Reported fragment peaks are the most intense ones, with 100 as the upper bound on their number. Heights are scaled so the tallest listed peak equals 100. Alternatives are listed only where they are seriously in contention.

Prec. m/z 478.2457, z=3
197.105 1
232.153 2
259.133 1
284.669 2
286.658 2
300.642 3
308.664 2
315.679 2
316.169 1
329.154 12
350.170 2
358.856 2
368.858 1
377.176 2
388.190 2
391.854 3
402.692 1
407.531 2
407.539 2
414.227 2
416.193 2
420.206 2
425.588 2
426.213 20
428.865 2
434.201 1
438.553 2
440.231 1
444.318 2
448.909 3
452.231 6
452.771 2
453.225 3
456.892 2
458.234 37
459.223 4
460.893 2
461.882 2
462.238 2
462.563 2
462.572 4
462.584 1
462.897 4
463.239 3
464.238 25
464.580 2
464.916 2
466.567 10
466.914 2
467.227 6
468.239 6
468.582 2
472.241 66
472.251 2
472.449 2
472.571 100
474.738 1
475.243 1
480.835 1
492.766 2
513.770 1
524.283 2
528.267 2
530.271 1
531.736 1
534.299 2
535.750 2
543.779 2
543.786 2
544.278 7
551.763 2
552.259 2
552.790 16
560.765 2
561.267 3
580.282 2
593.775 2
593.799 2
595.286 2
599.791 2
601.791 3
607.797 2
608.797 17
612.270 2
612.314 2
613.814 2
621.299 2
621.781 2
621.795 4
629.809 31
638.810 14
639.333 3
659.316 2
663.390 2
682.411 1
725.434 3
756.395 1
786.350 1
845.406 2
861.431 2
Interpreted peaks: 315.679 = y5(2+); 861.431 = y8 +SGS; 552.790 = y10(2+) +SR; 329.154 = b3 +GRD; 416.193 = b4 +S; 659.316 = b6 +RS; 551.763 = b11(2+); 629.809 = b12(2+) +R; 756.395 = y7-18; 543.786 = y10-18(2+); 544.278 = y10-17(2+); 601.791 = y11-17(2+); 197.105 = b2-17; 786.350 = b8-17; 621.299 = b12-17(2+); 472.241 = prec-18(3+); 472.571 = prec-17(3+)
Peptide candidates: {"GRDSRSGSPMARR": "99%"}
Modifications: none
Calculated monoisotopic mass: 1431.7113 Da
Precursor mass error: +2.7 ppm
Explained intensity: 47%
Bonds covered: 7 of 12
Species: Mus musculus
Residues whose order the peaks leave open: G1-D3, G7-S8, P9-A11

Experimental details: Species of origin: Mus musculus. The analysis was done without digesting the sample with a protease. Which instrument? timsTOF HT.